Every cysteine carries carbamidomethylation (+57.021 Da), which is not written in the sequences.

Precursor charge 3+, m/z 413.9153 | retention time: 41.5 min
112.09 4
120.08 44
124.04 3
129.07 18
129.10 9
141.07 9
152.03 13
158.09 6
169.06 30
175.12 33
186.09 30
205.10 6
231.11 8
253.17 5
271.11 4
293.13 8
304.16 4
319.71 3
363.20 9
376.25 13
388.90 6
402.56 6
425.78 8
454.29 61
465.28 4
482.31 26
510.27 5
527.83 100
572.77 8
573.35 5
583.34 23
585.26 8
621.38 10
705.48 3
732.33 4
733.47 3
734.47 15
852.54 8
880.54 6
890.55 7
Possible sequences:
1) GQFGVIRPPLR (99%)
Calculated monoisotopic mass: 1238.7248 Da
Precursor mass error: -0.6 ppm
Bond coverage: 7 of 10
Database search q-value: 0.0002
Measured neutral mass: 1238.724 Da
Peak identities: y(1) +R = 175.12; y(4) +PPL = 482.31; y(5) 2+ +R = 319.71; y(6) 2+ +I = 376.25; y(7) 2+ +V = 425.78; y(8) 2+ +G = 454.29; y(9) 2+ +F = 527.83; b(2) +GQ = 186.09; y(4)-NH3 = 465.28; y(5)-NH3 = 621.38; y(6)-NH3 = 734.47; y(8)-NH3 = 890.55; y(10)-NH3 2+ = 583.34; b(2)-NH3 = 169.06; a(2) = 158.09; internal FG = 205.10; internal FGV = 304.16; imm R-NH3 = 112.09; imm F = 120.08

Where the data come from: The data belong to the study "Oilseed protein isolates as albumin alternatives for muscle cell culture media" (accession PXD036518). The sample: organism: Brassica napus; material: rapeseed protein isolate; extract: alkaline extraction, acid precipitation, soluble at pH 7.2, ultrafiltration 3 kDa. Proteins were cut into peptides with trypsin. Recorded with HCD fragmentation (instrument: Orbitrap Exploris 480).